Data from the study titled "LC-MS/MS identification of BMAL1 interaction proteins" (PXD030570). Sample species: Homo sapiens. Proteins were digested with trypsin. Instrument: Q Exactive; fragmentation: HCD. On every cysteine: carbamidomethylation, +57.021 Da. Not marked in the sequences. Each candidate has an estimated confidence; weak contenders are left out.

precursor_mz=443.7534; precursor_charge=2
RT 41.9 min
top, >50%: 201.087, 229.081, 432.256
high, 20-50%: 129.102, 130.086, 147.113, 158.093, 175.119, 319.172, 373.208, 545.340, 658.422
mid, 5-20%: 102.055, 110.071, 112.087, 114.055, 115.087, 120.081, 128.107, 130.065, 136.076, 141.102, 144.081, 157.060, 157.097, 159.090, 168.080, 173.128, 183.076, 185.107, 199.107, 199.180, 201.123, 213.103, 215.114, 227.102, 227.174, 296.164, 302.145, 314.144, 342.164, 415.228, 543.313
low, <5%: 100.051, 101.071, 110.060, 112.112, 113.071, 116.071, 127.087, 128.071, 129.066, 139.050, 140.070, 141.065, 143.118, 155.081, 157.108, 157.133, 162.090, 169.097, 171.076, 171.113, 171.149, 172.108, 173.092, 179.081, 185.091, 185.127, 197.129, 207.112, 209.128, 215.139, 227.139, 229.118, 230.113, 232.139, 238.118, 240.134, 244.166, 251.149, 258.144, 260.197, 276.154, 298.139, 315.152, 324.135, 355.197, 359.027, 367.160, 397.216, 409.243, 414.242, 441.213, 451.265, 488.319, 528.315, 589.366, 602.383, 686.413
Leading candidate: [Delta:H(2)C(2)]-SDLLLSGR
Conf.: fairly confident
Theoretical neutral mass: 885.4920 Da
Error: +0.3 ppm
Intensity explained: 52%
Cleavages seen: 7 of 7
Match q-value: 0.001
Taxon: Homo sapiens
Order not fixed by the main ion series: none
Peaks accounted for: imm. R-NH3 112.09, b1 114.06, y1-H2O 157.11, y1-NH3 158.09, LS-CO internal 173.13, y1 175.12, LL-CO internal 199.18, a2 201.09, LS internal 201.12, y2-NH3 215.11, LL internal 227.17, b2 229.08, DL internal 229.12, y2 232.14, LSG-H2O internal 240.13, LSG internal 258.14, y3-NH3 302.15, y3 319.17, b3 342.16, y4-H2O 414.24, y4-NH3 415.23, y4 432.26, y5-NH3 528.32, y5 545.34, y6 658.42